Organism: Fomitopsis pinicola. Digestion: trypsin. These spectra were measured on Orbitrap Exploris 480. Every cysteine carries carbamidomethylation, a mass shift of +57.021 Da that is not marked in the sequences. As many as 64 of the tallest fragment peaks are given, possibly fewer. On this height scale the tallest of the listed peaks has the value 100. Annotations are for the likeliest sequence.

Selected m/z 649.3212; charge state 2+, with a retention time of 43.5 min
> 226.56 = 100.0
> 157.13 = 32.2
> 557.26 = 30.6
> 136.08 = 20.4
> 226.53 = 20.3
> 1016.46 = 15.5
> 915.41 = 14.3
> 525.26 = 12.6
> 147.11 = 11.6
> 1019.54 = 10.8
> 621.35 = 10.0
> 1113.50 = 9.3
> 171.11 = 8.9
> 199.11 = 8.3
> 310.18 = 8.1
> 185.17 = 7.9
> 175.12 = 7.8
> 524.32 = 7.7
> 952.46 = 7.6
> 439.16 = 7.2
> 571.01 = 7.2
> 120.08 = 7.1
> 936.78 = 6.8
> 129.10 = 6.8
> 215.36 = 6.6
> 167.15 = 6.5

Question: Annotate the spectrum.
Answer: y1 at 147.11 | y2 at 310.18 | y4 at 524.32 | y7 at 915.41 | y8 at 1016.46 | y9 at 1113.50 | y9++ at 557.26 | y1-H2O at 129.10 | y8-CH4SO at 952.46 | y9-CH4SO++ at 525.26 | a2 at 157.13 | imm. Y at 136.08

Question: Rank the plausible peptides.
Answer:
- AIPTEM[Oxidation]DLTYK (prob. 99%)

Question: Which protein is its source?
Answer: Glucose-6-phosphate 1-dehydrogenase (DAEQUDRAFT_192566, A0A165U5I0, Daedalea quercina), residues 411 to 421 (other genes whose proteins hold it: 1).

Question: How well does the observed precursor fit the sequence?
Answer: Calc. m/z 649.3209, error +0.5 ppm.